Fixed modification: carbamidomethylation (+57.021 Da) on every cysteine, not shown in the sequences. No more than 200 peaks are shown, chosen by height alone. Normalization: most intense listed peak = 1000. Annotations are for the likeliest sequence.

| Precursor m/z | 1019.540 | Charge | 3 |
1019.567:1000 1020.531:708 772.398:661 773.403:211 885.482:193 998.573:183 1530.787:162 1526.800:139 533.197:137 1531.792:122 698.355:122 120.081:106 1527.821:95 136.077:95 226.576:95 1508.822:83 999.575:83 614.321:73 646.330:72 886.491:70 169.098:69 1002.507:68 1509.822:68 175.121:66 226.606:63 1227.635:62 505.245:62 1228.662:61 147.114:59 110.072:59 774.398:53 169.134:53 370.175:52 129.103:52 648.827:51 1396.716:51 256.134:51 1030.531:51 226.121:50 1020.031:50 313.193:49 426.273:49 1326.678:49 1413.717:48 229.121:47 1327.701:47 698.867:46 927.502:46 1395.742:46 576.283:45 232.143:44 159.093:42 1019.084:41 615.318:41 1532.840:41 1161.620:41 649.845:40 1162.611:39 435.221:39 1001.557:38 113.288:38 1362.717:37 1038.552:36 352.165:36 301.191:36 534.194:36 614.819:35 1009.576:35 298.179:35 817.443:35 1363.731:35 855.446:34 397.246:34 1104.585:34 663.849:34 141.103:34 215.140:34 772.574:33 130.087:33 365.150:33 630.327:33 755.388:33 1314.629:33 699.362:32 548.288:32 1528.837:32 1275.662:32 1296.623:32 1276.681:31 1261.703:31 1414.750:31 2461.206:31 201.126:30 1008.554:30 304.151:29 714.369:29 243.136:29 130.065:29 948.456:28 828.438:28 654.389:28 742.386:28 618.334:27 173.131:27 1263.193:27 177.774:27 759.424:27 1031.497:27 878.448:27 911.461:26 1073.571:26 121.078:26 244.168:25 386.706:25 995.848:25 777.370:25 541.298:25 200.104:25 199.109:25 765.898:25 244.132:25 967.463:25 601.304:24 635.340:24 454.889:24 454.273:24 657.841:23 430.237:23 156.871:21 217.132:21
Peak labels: 175.121: y1 +R; 232.143: y2 +G; 576.283: y5 +NTE; 772.398: y7 +PV; 386.706: y7++; 885.482: y8 +I; 998.573: y9 +L; 1161.620: y10 +Y; 1275.662: y11 +N; 1362.717: y12 +S; 1530.787: y14 +PA; 765.898: y14++; 298.179: b3 +VPT; 397.246: b4 +V; 927.502: b8; 1227.635: b12; 614.321: b12++; 1326.678: b13 +V; 663.849: b13++; 1413.717: b14 +S; 1526.800: b15 +L; 698.355: b14-H2O++; 1508.822: b15-H2O; 169.134: a2; 141.103: internal-PA-CO; 169.098: internal-PA; 173.131: internal-TV-CO; 199.109: internal-PT; 201.126: internal-TV; 229.121: internal-EV; 365.150: internal-SNY; 370.175: internal-PASN; 110.072: imm(H); 120.081: imm(F); 136.077: imm(Y); 614.819: b12++ isotope; 615.318: b12++ 2nd isotope; 773.403: y7 isotope; 886.491: y8 isotope; 999.575: y9 isotope; 1363.731: y12 isotope; 1509.822: b15-H2O isotope; 1531.792: y14 isotope
Plausible peptides: {"VPTVVFHFGGGEVSLPASNYLIPVNTEGR": "99%"}
Modified residues: none
Molecular formula: C140H214N36O41
Share of listed intensity explained: 42%
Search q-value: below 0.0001
Precursor neutral mass: 3055.598 Da

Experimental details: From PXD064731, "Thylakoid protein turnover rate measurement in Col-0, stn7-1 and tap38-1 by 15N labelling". In terms of species, the sample is from Arabidopsis thaliana. Conditions of this sample: strain: Col-0; genotype: wild type; treatment: 15N metabolic labelling. Proteins were digested with trypsin. Instrument: Orbitrap Exploris 240 (fragmentation by HCD).